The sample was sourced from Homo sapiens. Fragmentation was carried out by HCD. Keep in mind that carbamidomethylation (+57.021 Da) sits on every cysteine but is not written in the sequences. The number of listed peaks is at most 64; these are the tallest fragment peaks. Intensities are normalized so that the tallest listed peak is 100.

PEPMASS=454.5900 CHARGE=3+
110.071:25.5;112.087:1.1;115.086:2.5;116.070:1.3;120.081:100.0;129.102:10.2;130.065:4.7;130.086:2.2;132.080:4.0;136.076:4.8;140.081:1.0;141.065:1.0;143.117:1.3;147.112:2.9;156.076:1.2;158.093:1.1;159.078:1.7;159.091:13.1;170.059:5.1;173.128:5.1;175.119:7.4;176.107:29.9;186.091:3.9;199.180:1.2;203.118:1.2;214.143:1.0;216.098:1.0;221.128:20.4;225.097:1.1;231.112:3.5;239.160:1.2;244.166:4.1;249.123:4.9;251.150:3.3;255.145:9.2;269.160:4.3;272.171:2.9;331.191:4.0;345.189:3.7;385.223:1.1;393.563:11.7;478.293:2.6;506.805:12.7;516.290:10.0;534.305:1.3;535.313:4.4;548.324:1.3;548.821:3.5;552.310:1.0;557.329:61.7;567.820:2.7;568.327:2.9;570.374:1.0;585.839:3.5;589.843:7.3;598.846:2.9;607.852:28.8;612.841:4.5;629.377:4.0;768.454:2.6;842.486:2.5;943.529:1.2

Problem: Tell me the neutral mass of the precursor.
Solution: Result 1360.748 Da; calc: (m/z − 1.00728) × 3.

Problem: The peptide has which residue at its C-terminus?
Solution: Arginine, written R.

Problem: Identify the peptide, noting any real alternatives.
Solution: FTTGGLRIPFPR
Reliability: 0.90
Other candidates: none close

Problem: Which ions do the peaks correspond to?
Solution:
120.081 immonium F
557.329 y10^2+
607.852 y11^2+
221.128 a2
506.805 y9^2+
516.290 y4
255.145 y2-NH3
175.119 y1
249.123 b2
629.377 y5
231.112 b2-H2O
548.821 y10-NH3^2+
598.846 y11-H2O^2+
272.171 y2
478.293 y8^2+
768.454 y6-NH3
159.078 TG internal
548.324 y10-H2O^2+
943.529 b9
112.087 immonium R-NH3
158.093 y1-NH3
141.065 TG-H2O internal
216.098 TGG internal

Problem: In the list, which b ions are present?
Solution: b2 and b9.